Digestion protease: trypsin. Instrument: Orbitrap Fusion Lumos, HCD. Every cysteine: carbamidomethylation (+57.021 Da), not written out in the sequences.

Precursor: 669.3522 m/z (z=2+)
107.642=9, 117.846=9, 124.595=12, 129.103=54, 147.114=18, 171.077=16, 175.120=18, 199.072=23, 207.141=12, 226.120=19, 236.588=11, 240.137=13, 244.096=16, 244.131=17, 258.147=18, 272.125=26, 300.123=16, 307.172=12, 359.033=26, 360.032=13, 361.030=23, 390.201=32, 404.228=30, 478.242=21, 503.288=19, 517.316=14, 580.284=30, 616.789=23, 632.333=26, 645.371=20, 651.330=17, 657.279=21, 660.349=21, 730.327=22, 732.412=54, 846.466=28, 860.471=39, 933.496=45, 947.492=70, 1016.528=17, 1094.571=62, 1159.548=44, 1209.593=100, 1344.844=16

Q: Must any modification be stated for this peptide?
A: No.

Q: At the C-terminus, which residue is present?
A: Arginine, symbol R.

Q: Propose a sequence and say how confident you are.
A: KDFSQSQLGTAR
How sure: 0.99

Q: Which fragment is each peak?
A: 175.120 [y1], 226.120 [b2-H2O], 244.131 [b2], 404.228 [y4], 478.242 [b4], 517.316 [y5], 645.371 [y6], 660.349 [prec-H2O²⁺], 732.412 [y7], 860.471 [y8], 947.492 [y9], 1094.571 [y10], 1209.593 [y11]

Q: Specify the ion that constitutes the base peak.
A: The identity of the m/z 1209.593 peak is y11: the last 11 residues (DFSQSQLGTAR), charge 1+.

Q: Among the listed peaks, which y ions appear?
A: y1, y4, y5, y6, y7, y8, y9, y10 and y11.

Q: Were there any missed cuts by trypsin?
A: 1 left uncut: after K1.

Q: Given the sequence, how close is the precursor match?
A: +12.2 ppm, based on a calculated m/z of 669.3440.